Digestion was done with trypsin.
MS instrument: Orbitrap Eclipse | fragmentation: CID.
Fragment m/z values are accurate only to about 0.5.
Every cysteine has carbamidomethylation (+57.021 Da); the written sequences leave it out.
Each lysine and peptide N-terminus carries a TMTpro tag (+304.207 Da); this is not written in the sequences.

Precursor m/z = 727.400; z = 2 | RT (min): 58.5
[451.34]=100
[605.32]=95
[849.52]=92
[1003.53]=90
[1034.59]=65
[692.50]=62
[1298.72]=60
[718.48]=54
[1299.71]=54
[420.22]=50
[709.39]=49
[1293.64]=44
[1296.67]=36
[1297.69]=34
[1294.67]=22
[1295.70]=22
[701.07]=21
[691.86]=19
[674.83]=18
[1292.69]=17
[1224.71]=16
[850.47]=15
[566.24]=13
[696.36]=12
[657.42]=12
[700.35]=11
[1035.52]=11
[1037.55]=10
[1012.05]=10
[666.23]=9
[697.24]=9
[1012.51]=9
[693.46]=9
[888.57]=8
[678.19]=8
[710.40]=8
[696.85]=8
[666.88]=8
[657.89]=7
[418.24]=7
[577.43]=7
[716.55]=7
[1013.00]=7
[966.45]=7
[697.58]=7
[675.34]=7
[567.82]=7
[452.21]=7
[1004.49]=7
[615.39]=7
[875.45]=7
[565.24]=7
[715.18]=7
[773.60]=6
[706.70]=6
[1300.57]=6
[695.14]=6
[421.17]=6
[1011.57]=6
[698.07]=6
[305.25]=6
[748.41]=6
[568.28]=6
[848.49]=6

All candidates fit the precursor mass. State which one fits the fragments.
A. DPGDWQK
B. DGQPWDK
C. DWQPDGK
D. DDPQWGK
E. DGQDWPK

The answer is B, DGQPWDK.

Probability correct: 0.95
Assigned peaks: 420.22 b_1, 421.17 b_1 13C, 451.34 y_1, 452.21 y_1 13C, 566.24 y_2, 577.43 a_3, 605.32 b_3, 718.48 precursor-18^2, 849.52 y_4, 850.47 y_4 13C, 888.57 b_5, 1003.53 b_6, 1004.49 b_6 13C, 1034.59 y_6, 1035.52 y_6 13C